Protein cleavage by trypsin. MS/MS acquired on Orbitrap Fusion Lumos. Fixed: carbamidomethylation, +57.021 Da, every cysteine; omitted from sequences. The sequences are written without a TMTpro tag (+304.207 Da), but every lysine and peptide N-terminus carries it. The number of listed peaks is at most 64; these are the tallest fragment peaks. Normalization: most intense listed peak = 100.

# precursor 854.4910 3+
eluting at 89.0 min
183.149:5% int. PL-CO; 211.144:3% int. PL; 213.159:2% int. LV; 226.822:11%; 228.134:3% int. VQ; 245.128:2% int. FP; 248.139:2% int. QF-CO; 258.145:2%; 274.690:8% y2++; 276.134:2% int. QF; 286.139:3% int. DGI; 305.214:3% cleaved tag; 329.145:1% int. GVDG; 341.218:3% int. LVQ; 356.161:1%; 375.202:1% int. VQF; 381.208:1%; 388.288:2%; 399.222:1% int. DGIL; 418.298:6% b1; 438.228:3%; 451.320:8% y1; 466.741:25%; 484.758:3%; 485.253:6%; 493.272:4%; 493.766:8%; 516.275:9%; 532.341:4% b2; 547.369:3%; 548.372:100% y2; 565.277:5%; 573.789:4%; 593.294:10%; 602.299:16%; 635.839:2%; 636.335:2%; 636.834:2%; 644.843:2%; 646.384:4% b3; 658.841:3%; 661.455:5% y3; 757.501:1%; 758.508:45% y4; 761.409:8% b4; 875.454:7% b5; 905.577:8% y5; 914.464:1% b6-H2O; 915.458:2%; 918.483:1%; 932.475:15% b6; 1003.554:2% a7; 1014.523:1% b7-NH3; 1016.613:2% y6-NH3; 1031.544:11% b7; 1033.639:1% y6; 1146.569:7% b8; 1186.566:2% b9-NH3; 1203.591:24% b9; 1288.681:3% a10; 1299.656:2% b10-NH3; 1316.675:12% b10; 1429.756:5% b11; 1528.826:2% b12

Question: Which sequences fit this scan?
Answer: LNNDNGVDGILVQFPLPK (99%)

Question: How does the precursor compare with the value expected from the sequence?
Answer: With a calculated m/z of 854.4909, the error comes to +0.1 ppm.

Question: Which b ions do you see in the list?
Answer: b1, b2, b3, b4, b5, b6, b7, b8, b9, b10, b11 and b12.